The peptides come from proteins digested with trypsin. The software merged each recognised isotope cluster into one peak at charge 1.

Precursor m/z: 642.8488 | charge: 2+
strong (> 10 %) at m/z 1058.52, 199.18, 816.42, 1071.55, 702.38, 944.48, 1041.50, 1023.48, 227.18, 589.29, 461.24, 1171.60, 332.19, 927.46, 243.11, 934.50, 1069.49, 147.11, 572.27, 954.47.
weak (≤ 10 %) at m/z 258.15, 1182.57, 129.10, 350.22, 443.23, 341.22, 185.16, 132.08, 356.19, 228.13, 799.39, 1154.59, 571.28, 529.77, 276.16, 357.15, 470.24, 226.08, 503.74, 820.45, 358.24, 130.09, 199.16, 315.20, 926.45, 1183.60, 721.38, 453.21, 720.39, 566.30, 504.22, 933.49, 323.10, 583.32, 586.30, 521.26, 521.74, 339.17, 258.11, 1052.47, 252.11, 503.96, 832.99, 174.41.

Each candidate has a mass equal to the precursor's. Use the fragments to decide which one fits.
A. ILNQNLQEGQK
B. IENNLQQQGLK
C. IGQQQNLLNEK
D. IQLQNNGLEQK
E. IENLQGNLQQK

Final answer: A, ILNQNLQEGQK. Compare the matched b and y ions: 14 for A, 3 for B, 4 for C, 3 for D and 3 for E.

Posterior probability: 99%
Peak labels: 129.10 y1-H2O, 130.09 y1-NH3, 147.11 y1, 199.18 a2, 227.18 b2, 228.13 int LN, 243.11 int NQ, 258.11 int QE, 258.15 y2-NH3, 332.19 y3, 341.22 b3, 356.19 int LNQ, 357.15 int NQN, 443.23 y4-H2O, 461.24 y4, 470.24 int LNQN, 529.77 y9++, 566.30 b5-NH3, 571.28 y5-H2O, 572.27 y5-NH3, 583.32 b5, 586.30 y10++, 589.29 y5, 702.38 y6, 799.39 y7-NH3, 816.42 y7, 927.46 y8-NH3, 944.48 y8, 1041.50 y9-NH3, 1058.52 y9, 1171.60 y10